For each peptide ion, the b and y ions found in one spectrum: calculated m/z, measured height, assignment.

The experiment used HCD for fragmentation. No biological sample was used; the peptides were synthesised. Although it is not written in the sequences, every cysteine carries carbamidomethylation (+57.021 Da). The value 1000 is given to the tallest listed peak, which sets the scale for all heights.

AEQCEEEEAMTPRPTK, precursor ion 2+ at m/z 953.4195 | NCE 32
201.087 <380> "b2", 329.146 <330> "b3", 345.213 <100> "y3", 489.176 <120> "b4", 598.367 <1000> "y5", 618.219 <90> "b5", 644.814 <130> "y11^2+", 699.415 <770> "y6"
747.261 <110> "b6", 830.455 <500> "y7", 853.380 <180> "y14^2+", 901.492 <820> "y8", 1005.347 <100> "b8", 1030.535 <650> "y9", 1159.578 <590> "y10", 1288.620 <630> "y11"
1417.663 <460> "y12", 1561.626 <80> "b13", 1577.693 <320> "y13"

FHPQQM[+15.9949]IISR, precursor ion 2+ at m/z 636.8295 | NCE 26
175.119 <10> "y1", 262.151 <10> "y2", 285.135 <910> "b2", 494.766 <440> "y8^2+", 563.295 <70> "y9^2+", 763.413 <30> "y6", 891.472 <20> "y7", 988.524 <1000> "y8"

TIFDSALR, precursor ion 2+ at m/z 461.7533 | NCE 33
175.119 <250> "y1", 215.139 <120> "b2", 288.203 <30> "y2", 359.240 <30> "y3", 446.272 <360> "y4", 561.299 <190> "y5", 708.367 <1000> "y6", 821.452 <20> "y7"

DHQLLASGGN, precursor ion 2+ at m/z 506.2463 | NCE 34
133.061 <1000> "y1", 190.082 <300> "y2", 247.104 <190> "y3", 253.093 <300> "b2", 304.164 <10> "b5^2+", 334.136 <160> "y4", 339.682 <20> "b6^2+", 381.152 <530> "b3"
383.198 <20> "b7^2+", 405.173 <80> "y5", 494.236 <560> "b4", 518.257 <20> "y6", 607.320 <310> "b5", 678.357 <200> "b6", 765.389 <40> "b7", 822.410 <20> "b8"
879.432 <50> "b9"

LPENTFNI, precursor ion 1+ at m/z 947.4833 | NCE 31
211.144 <522> "b2", 246.145 <254> "y2", 340.187 <463> "b3", 454.230 <791> "b4", 555.277 <1000> "b5", 702.346 <403> "b6", 816.389 <642> "b7", 834.399 <955> "y7"